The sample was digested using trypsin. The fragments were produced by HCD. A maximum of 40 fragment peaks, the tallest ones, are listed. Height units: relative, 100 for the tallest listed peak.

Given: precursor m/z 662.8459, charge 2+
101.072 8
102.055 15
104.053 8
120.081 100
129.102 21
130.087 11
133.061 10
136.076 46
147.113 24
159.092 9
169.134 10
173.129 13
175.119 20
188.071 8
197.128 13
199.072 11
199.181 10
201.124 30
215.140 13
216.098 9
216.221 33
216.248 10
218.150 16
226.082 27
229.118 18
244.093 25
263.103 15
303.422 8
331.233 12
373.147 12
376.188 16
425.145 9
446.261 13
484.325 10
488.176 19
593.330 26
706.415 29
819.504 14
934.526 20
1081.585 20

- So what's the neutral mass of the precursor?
  The expression (m/z − 1.00728) × 2 evaluates to 1323.677 Da.

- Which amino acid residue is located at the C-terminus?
  Residue: lysine (K).

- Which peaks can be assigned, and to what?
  {"147.113": "y1+", "218.150": "y2+", "331.233": "y3+", "446.261": "y4+", "593.330": "y5+", "706.415": "y6+", "819.504": "y7+", "934.526": "y8+", "1081.585": "y9+", "244.093": "b2+", "129.102": "y1-H2O+", "130.087": "y1-NH3+", "201.124": "y2-NH3+", "226.082": "b2-H2O+", "373.147": "b3-H2O+", "488.176": "b4-H2O+", "102.055": "a1+", "216.098": "a2+", "229.118": "internal DL", "263.103": "internal FD", "376.188": "internal FDL", "120.081": "imm(F)"}

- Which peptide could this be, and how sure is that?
    ENFDLLFS[+27.9949]LAK (very likely)

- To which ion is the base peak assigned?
  At m/z 120.081 the ion is imm(F), which denotes the immonium ion of phenylalanine.

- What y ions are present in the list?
  y1, y2, y3, y4, y5, y6, y7, y8 and y9.